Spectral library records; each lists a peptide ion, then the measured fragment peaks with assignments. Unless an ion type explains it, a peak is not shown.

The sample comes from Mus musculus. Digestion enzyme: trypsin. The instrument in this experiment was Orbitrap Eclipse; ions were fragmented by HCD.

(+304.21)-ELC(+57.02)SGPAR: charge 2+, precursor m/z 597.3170
112.0872	10	immonium R-17
158.0928	16	y1-17
175.1193	100	y1
226.1192	9	int GPA
229.1302	9	y2-17
305.2155	11	cleaved tag
313.1518	7	int SGPA
326.1833	72	y3-17
343.2101	18	y3
383.2047	42	y4-17
400.2314	40	y4
406.2632	14	a1
434.2580	68	b1
470.2371	18	y5-17
487.2637	29	y5
519.3478	6	a2
547.3427	40	b2
588.3134	20	prec-18(2+)
630.2679	17	y6-17
647.2944	22	y6
679.3784	12	a3
707.3732	31	b3
743.3521	9	y7-17
760.3782	100	y7
766.4105	8	a4
794.4054	24	b4
833.4161	13	b5-18
851.4264	86	b5
Confidence: near certain

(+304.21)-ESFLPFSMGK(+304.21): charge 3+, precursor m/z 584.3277
120.0807	17	immonium F
191.0847	7	int SM-28
207.1129	2	int SF-28
217.1335	38	int PF-28
219.0797	2	int SM
235.1077	5	int SF
245.1285	21	int PF
305.2146	9	cleaved tag
314.1500	28	int PFS-18
320.1946	1	y3(2+)
332.1606	19	int PFS
406.2614	3	a1
428.2390	2	y5-18(2+)
434.2568	15	b1
451.3198	20	y1
476.7658	2	y6-18(2+)
485.7712	3	y6(2+)
490.3322	2	y2-18
493.2938	3	a2
503.2784	7	b2-18
508.3413	99	y2
521.2890	34	b2
622.3513	3	y3-17
639.3813	27	y3
640.3624	24	a3
650.3463	14	b3-18
668.3570	99	b3
708.4044	3	y4-18
726.4134	39	y4
753.4460	19	a4
763.4306	2	b4-18
781.4409	100	b4
873.4813	11	y5
970.5332	6	y6
1025.5634	2	b6
1094.5809	3	b7-18
Confidence: near certain

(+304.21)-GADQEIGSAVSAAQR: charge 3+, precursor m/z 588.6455
175.1184	14	y1
198.0867	6	int GSA-18
216.0974	4	int GSA
240.1337	6	int IGS-18
258.1447	5	int IGS
286.1505	7	y2-17
303.1770	5	y2
305.2138	13	cleaved tag
357.1875	5	y3-17
362.2351	11	b1
374.2140	7	y3
433.2722	29	b2
445.2511	11	y4
515.2568	4	y5-17
532.2831	46	y5
548.2991	49	b3
631.3510	32	y6
676.3575	46	b4
702.3880	14	y7
777.4047	12	a5
788.3748	4	b5-17
789.4205	18	y8
805.3998	100	b5
828.4318	10	y9-18
846.4413	70	y9
959.5247	9	y10
Confidence: near certain